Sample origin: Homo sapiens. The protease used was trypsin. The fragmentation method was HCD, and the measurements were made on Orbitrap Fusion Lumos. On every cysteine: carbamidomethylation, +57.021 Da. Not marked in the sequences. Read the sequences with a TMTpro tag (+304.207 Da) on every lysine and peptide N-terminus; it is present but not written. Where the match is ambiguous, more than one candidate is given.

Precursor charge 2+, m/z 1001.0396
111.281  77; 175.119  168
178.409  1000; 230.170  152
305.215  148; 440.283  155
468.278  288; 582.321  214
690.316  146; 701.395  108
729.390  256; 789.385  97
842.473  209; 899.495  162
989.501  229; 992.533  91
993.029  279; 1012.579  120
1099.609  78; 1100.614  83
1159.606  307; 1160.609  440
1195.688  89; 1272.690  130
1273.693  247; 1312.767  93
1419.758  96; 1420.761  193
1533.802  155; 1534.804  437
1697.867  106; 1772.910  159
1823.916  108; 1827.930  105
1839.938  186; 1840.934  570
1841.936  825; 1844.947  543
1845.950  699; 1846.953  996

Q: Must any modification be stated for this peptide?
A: None.

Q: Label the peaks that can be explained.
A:
1160.61	y11 isotope
1159.61	y11
468.28	b1
729.39	b3
989.50	y9
582.32	b2
842.47	b4
175.12	y1
899.50	b5
1533.80	y14
440.28	a1
305.22	tag ion
690.32	y6
1272.69	y12
1012.58	b6
701.40	a3
789.39	y7
1419.76	y13
992.53	parent-NH3²⁺
1100.61	b7 isotope
1099.61	b7

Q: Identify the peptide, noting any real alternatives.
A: YNFLGISIVGQSNER, probability 99%

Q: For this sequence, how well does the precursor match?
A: Expected m/z 1001.0399; deviation -0.3 ppm.

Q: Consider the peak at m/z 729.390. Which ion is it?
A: m/z 729.390, ion b3, the first 3 residues (YNF), charge 1+.

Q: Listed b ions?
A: b1, b2, b3, b4, b5, b6 and b7.

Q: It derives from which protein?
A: Segment polarity protein dishevelled homolog DVL-3 (DVL3, Q92997), residues 257 to 271; number of other genes with the same peptide: 1.